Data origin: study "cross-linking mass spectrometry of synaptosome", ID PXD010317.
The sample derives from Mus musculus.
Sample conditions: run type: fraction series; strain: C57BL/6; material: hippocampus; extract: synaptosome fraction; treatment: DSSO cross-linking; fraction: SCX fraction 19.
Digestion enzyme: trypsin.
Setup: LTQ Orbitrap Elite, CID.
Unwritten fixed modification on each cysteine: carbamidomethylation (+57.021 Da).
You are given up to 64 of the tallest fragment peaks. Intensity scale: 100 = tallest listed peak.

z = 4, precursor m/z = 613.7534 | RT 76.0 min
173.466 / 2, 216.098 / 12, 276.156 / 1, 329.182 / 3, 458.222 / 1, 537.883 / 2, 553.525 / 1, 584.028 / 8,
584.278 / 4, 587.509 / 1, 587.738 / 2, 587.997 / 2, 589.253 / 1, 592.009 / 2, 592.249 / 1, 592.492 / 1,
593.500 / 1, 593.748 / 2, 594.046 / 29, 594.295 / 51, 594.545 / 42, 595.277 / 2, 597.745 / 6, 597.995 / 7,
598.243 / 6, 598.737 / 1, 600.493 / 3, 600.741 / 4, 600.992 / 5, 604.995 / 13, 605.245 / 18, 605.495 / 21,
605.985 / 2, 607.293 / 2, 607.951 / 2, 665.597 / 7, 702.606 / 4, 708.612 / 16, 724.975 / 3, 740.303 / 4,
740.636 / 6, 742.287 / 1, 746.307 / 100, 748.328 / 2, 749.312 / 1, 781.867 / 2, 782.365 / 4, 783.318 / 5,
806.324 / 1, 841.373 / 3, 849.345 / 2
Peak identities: 841.373 is y6, 849.345 is y13^2, 665.597 is y15^3, 708.612 is y16^3, 746.307 is y17^3, 216.098 is b2, 329.182 is b3, 458.222 is b4, 742.287 is b12^2, 806.324 is b13^2, 537.883 is b13^3
Leading candidate: SQLECHSDQNM[Oxidation]HQAEEW[Dioxidation]FK
Est. probability: 35%
Other contenders: none of these (prob. 65%)